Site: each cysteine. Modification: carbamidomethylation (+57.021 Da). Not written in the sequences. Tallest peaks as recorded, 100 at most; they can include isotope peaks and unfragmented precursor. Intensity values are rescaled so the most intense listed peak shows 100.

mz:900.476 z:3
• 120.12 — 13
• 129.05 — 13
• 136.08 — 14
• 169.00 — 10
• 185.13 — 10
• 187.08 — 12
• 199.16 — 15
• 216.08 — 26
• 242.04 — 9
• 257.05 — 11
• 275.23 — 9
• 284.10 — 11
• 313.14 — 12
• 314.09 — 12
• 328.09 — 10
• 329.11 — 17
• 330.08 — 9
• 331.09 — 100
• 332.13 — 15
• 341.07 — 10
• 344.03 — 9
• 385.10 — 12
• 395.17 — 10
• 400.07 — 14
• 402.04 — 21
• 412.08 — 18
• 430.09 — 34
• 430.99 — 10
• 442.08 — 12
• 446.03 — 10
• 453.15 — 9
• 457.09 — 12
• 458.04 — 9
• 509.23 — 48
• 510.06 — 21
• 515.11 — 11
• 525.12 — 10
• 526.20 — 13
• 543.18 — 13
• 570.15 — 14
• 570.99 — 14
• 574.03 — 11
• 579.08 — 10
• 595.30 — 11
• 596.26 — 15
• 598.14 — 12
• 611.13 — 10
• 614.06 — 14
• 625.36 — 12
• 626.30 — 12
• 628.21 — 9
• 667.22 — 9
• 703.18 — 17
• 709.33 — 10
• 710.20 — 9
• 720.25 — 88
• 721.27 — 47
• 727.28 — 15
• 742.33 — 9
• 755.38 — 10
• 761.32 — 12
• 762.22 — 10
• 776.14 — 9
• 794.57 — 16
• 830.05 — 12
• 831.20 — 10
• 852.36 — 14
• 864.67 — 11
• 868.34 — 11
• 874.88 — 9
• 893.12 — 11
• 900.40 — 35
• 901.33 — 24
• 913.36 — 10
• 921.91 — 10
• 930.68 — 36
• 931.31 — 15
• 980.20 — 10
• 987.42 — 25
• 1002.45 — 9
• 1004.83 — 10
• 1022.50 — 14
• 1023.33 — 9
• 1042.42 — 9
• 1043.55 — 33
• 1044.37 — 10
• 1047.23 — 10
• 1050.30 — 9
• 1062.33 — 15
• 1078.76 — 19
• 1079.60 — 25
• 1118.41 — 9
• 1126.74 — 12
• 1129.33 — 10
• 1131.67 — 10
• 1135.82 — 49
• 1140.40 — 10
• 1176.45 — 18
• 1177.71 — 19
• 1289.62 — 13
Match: TNDVLALLNSAGQIIDNNIPNPHQK
Posterior probability: 0.99
Molecular formula: C116H191N35O39; Intensity explained: 43%; Source protein: MAU2 chromatid cohesion factor homolog (Mau2, Q9VFC0); Species: Drosophila melanogaster; Precursor neutral mass: 2698.406 Da
Ion assignments: 129.05 (y1-H2O), 216.08 (b2), 257.05 (y2-H2O), 275.23 (y2), 331.09 (b3), 412.08 (y3 or b4-H2O), 430.09 (b4), 430.99 (b4 isotope), 509.23 (y4), 510.06 (y4 isotope), 526.20 (b5-NH3), 543.18 (b5), 596.26 (b6-H2O), 709.33 (b7-H2O), 720.25 (y6), 721.27 (y6 isotope), 727.28 (b7), 794.57 (y14++), 830.05 (y15++), 930.68 (y17++), 987.42 (y18++), 1043.55 (y19++), 1135.82 (y21++), 1176.45 (y10), 1289.62 (y11)

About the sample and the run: Species listed for the study: Drosophila melanogaster and Homo sapiens. The protease here was trypsin. The instrument was Orbitrap Fusion. MS2 resolution: low (0.5 m/z tolerance).